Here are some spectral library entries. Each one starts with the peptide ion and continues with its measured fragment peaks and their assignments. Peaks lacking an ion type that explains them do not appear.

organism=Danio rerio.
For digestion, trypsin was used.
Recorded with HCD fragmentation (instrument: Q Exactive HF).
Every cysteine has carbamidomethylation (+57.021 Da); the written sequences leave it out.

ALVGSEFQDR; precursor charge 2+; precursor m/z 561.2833
120.0813 88 imm. F
129.1028 137 VG-CO internal
157.0976 65 VG internal
157.1340 569 a2
175.1196 187 y1
185.1290 657 b2
185.1650 46 LV-CO internal
213.1596 27 LV internal
217.0809 28 SE internal
226.1200 23 VGS-H2O internal
244.1300 27 VGS internal
284.1986 34 b3
410.6823 28 y7-H2O^2
418.2057 53 y3
460.2188 48 y8-H2O^2
469.2240 27 y8^2
565.2750 203 y4
781.3480 223 y6
820.3600 62 y7-H2O
821.3426 31 y7-NH3
838.3708 999 y7
919.4316 41 y8-H2O
937.4403 548 y8
Probability correct: 0.99

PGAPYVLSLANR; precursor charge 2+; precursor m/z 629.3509
127.0869 86 a2
136.0761 156 imm. Y
155.0817 564 b2
158.0930 64 y1-NH3
175.1192 366 y1
198.1246 93 a3
226.1193 551 b3
272.1621 55 SLA internal
289.1622 52 y2
360.1939 201 y3
473.2840 145 y4
486.2310 79 b5
516.7953 318 y9^2
552.3161 53 y10^2
560.3173 327 y5
620.3506 53 precursor-H2O^2
673.4019 594 y6
772.4717 437 y7
935.5323 271 y8
1032.5872 999 y9
1103.6143 129 y10
1160.6516 261 y11
Probability correct: 0.99

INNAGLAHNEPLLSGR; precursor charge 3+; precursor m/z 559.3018
110.0722 999 imm. H
175.1196 891 y1
228.1357 664 b2
319.1747 309 y3
511.7734 392 y9^2
547.2864 241 y10^2
632.3483 859 y12^2
642.3976 901 y6
667.8696 345 y13^2
781.9036 435 y15^2
782.3990 481 y15^2 isotope
885.4789 780 y8
1022.5376 523 y9
1093.5951 314 y10
Probability correct: 0.99